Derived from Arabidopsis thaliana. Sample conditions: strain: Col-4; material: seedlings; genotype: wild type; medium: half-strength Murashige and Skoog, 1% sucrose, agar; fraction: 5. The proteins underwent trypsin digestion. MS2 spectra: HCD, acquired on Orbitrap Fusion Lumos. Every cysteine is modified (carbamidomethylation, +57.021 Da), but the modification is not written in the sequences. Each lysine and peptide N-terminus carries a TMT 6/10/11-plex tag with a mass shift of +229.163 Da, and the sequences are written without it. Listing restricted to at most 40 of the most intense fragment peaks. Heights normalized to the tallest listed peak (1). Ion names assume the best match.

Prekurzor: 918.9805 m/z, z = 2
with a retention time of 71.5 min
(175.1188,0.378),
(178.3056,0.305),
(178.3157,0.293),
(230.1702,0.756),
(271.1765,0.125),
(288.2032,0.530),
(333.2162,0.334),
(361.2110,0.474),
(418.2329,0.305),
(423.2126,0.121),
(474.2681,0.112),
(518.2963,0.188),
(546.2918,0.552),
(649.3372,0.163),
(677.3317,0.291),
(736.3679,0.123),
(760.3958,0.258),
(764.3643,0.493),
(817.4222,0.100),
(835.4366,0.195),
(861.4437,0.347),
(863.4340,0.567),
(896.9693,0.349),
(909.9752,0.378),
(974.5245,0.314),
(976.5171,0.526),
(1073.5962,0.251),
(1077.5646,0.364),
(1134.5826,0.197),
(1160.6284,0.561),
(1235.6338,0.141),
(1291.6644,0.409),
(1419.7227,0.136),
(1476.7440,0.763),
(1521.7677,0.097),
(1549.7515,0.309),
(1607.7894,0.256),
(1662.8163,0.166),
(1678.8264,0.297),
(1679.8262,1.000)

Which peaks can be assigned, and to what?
[(175.1188, "y1"), (288.2032, "y2"), (474.2681, "y4"), (760.3958, "y7"), (861.4437, "y8"), (974.5245, "y9"), (1073.5962, "y10"), (1160.6284, "y11"), (1291.6644, "y12"), (1419.7227, "y13"), (1476.7440, "y14"), (361.2110, "b1"), (418.2329, "b2"), (546.2918, "b3"), (677.3317, "b4"), (764.3643, "b5"), (863.4340, "b6"), (976.5171, "b7"), (1077.5646, "b8"), (1134.5826, "b9"), (1235.6338, "b10"), (1549.7515, "b13"), (271.1765, "y2-NH3"), (333.2162, "a1"), (518.2963, "a3"), (649.3372, "a4"), (736.3679, "a5"), (835.4366, "a6"), (1521.7677, "a13"), (909.9752, "parent-H2O^2+"), (230.1702, "tag ion")]

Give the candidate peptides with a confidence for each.
MGQMSVLTGTQGEIR
Certainty: secure

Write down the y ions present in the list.
y1, y2, y4, y7, y8, y9, y10, y11, y12, y13 and y14.

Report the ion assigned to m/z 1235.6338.
m/z 1235.6338, ion b10, the first 10 residues (MGQMSVLTGT), charge 1+.

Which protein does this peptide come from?
Peroxidase 12 (PER12, Q96520), residues 318 to 332; the same sequence is also encoded elsewhere (other genes: 3).